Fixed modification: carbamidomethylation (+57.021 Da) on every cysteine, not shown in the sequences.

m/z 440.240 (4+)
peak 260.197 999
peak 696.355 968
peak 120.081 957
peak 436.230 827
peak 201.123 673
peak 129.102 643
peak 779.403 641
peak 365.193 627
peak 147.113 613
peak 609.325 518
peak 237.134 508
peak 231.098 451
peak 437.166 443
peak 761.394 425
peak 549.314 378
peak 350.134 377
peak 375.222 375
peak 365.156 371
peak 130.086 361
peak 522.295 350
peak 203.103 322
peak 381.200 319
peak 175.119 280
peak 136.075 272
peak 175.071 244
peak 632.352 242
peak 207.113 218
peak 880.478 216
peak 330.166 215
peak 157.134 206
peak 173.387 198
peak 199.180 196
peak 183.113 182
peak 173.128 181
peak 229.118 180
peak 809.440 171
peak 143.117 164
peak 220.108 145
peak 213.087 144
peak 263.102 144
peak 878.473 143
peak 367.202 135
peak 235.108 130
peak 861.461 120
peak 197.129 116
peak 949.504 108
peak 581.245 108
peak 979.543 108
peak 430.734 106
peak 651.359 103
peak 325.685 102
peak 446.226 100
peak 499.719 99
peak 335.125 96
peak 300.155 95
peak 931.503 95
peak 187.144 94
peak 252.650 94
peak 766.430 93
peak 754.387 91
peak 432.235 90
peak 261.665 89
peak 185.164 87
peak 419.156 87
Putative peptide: VHQALTEVAISSFDIK (confidence 0.99)
PTMs: none
Molecular formula: C79H128N20O25
Intensity explained: 81%
Bonds covered: 14 of 15
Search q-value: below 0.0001
Neutral mass: 1756.931 Da
Residues the ladder does not order: V1-H2
Assigned peaks: 120.081 -> Imm-F | 129.102 -> y1-H2O | 130.086 -> y1-NH3 | 147.113 -> y1 | 173.128 -> int IS-CO | 175.071 -> int SS | 183.113 -> int IS-H2O | 201.123 -> int IS | 203.103 -> int TE-CO | 207.113 -> int SF-CO | 213.087 -> int TE-H2O | 229.118 -> int EV | 231.098 -> int TE | 235.108 -> int SF | 237.134 -> b2 | 260.197 -> y2 | 263.102 -> int FD | 300.155 -> int EVA | 325.685 -> b6^2 | 330.166 -> int TEV | 350.134 -> int SFD | 365.193 -> b3 | 375.222 -> y3 | 381.200 -> b7-H2O^2 | 430.734 -> b8-H2O^2 | 436.230 -> b4 | 437.166 -> int SSFD | 522.295 -> y4 | 549.314 -> b5 | 609.325 -> y5 | 632.352 -> b6-H2O | 696.355 -> y6 | 761.394 -> b7-H2O | 779.403 -> b7 | 809.440 -> y7 | 878.473 -> b8 | 880.478 -> y8 | 931.503 -> b9-H2O | 949.504 -> b9 | 979.543 -> y9

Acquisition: Label-free metaproteomics of stool microbes from healthy volunteers and ulcerative colitis patients, run in parallel with 16S rRNA sequencing, to find proteins differing between the groups. A subset of samples was also enriched with a biotinylated fluorophosphonate probe to profile active serine hydrolases. Digest: trypsin. MS/MS on Orbitrap Fusion, fragmentation by HCD.